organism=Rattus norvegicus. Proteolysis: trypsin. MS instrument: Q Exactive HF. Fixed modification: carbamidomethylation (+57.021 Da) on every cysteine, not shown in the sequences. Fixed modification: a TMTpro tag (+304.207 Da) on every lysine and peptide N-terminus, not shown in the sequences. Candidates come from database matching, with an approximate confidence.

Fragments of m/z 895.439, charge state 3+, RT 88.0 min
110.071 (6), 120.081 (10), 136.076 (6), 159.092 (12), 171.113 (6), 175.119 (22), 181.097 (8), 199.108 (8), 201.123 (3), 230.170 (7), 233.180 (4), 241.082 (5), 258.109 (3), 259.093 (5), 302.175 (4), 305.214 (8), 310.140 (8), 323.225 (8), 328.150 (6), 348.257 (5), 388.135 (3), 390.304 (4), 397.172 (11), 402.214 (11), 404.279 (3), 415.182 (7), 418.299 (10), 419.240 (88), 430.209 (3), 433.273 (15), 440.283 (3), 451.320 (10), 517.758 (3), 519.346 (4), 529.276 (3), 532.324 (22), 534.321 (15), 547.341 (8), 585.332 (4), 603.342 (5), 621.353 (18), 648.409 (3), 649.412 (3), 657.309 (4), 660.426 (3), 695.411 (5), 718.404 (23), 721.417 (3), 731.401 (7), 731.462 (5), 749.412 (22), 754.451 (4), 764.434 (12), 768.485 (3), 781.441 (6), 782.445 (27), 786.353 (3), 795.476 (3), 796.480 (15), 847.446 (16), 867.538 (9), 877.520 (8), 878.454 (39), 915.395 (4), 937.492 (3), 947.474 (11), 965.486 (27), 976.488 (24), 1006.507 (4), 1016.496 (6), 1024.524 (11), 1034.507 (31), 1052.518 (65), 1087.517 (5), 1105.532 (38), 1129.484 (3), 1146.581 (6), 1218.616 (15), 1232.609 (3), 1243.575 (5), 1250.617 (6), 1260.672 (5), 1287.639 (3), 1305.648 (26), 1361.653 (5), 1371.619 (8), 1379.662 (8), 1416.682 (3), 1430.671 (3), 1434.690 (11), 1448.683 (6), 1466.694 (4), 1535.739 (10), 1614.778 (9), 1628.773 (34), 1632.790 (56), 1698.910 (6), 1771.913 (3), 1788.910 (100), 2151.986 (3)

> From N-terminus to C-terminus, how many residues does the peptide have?
A total of 20 residues.

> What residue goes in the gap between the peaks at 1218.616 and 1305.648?
The gap is 87.032, which matches serine (S), residue mass 87.032.

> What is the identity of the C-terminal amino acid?
R, that is, arginine.

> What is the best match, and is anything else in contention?
QTSQESSPTESLEEEWIPFR (secure)

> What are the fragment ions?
{"y1": 175.119, "y3": 419.240, "y4": 532.324, "y5": 718.404, "y6": 847.446, "y7": 976.488, "y8": 1105.532, "y9": 1218.616, "y10": 1305.648, "y11": 1434.690, "y12": 1535.739, "y13": 1632.790, "b1": 433.273, "b2": 534.321, "b3": 621.353, "b4": 749.412, "b5": 878.454, "b6": 965.486, "b7": 1052.518, "b9": 1250.617, "b10": 1379.662, "b11": 1466.694, "y3-NH3": 402.214, "y8-H2O": 1087.517, "y10-H2O": 1287.639, "y11-H2O": 1416.682, "y13-H2O": 1614.778, "b3-H2O": 603.342, "b4-H2O": 731.401, "b6-H2O": 947.474, "b7-H2O": 1034.507, "b9-H2O": 1232.609, "b10-H2O": 1361.653, "b11-H2O": 1448.683, "a4": 721.417, "a6": 937.492, "a7": 1024.524, "int PT-CO": 171.113, "int PT-H2O": 181.097, "int PT": 199.108, "int SL": 201.123, "int EE-H2O": 241.082, "int QE": 258.109, "int EE": 259.093, "int PTE-H2O": 310.140, "int PTE": 328.150, "int EEE": 388.135, "int SPTE": 415.182, "int PTESLE": 657.309, "imm. F": 120.081, "imm. W": 159.092, "cleaved tag": 305.214}